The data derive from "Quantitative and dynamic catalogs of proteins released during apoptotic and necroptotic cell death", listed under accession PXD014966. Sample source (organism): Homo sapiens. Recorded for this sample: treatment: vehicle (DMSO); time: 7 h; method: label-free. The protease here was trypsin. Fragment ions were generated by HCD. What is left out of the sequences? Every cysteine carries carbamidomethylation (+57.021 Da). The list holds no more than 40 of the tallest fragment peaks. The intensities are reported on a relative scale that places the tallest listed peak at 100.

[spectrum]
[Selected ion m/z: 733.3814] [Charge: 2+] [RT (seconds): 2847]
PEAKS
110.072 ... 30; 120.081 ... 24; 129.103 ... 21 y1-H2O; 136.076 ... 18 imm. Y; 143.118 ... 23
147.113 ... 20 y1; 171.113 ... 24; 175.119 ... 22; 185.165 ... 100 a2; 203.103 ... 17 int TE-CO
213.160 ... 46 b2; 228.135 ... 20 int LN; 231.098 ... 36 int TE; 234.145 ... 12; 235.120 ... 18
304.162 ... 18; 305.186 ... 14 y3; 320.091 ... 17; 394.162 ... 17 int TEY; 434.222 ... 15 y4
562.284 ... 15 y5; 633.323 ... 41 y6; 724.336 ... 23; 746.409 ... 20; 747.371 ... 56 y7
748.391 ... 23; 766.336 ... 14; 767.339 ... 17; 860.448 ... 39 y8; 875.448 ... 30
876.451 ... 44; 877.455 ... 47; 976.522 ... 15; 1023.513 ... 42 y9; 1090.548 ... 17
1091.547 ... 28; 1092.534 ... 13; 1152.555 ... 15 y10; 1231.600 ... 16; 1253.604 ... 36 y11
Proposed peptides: {"VITEYLNAQESAK": "high"}
Formula: C64H104N16O23 | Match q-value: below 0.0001 | Protein: Staphylococcal nuclease domain-containing protein 1 (SND1, Q7KZF4) | Protein positions: 874-886 | Precursor neutral mass: 1464.748 Da | Stretches of unproven order: V1-I2, S11-A12